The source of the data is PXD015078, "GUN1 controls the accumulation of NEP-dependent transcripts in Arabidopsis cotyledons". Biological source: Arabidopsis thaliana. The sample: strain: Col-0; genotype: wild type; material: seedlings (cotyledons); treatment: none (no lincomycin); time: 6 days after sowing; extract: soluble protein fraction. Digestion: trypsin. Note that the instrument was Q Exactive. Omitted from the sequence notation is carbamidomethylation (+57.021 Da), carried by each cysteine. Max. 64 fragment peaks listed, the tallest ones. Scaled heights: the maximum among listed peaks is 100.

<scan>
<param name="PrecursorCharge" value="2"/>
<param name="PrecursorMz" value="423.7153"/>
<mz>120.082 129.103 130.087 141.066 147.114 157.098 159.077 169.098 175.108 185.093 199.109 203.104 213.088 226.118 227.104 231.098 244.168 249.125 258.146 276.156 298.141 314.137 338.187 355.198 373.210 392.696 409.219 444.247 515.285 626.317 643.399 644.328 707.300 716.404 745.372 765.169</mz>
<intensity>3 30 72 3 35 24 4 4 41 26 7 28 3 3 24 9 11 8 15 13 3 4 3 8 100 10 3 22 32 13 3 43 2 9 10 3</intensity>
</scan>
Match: TTEAAPEK
Conf.: 99%
Not ruled out: none found
Modifications: none | Elemental formula: C35H59N9O15 | Explained intensity: 86% | Bond coverage: 7 of 7 | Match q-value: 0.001 | Measured neutral mass: 845.416 Da | Residues whose order the peaks leave open: none
Annotated peaks:
ion	m/z
y1-H2O	129.103
y1-NH3	130.087
y1	147.114
internal AP	169.098
a2	175.108
b2-H2O	185.093
internal PE-CO	199.109
b2	203.104
internal TE-H2O	213.088
internal PE	227.104
internal TE	231.098
y5(2+)	258.146
y2	276.156
internal APE	298.141
b3-H2O	314.137
y3-H2O	355.198
y3	373.210
y4	444.247
y5	515.285
y6-H2O	626.317
y6	644.328
y7	745.372